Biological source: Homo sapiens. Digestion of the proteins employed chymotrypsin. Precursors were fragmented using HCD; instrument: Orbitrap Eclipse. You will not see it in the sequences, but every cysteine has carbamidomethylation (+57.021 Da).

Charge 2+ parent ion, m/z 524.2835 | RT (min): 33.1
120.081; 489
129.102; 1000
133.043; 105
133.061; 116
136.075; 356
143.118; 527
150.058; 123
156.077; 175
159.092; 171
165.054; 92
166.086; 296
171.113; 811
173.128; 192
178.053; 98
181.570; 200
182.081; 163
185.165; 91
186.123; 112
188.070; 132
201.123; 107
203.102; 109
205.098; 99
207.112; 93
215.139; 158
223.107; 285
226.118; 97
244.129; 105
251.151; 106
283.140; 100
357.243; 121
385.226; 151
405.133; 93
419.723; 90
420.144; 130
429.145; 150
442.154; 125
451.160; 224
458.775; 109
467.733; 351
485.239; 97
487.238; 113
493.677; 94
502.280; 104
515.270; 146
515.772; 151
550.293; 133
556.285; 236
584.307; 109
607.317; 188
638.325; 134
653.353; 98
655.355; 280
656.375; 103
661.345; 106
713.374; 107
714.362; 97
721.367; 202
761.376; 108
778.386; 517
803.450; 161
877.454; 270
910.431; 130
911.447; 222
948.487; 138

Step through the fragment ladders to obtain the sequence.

Precursor (2+) at m/z 524.2835: neutral mass 1046.552 Da.

y ions read from the C-terminal end; the starting point is water plus a proton (19.018):
y1 166.086: +147.068 = F
y2 223.107: +57.021 = G
y 550.293: +327.186 = a gap, left open
y 607.317: +57.024 = G
y 721.367: +114.050 = N
y 778.386: +57.019 = G
y 877.454: +99.068 = V
y 948.487: +71.033 = A
From the final y ion to the full peptide (MH+): 99.07 = V

Putting the steps together: VAVGNG<327.186>GF. This is not a full sequence.

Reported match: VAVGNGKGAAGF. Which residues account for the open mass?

KGAA weighs 327.191, for the gap of 327.186.
Peptide mass: 1046.551 Da (calculated).

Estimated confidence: confident
Fragment annotation:
b2	171.113
a2	143.118
y9	778.386
F immonium	120.081
y1	166.086
y2	223.107
y10	877.454
y8	721.367
y7	607.317
prec-NH3 2+	515.772
prec-H2O 2+	515.270
y11	948.487
y6	550.293
y2-H2O	205.098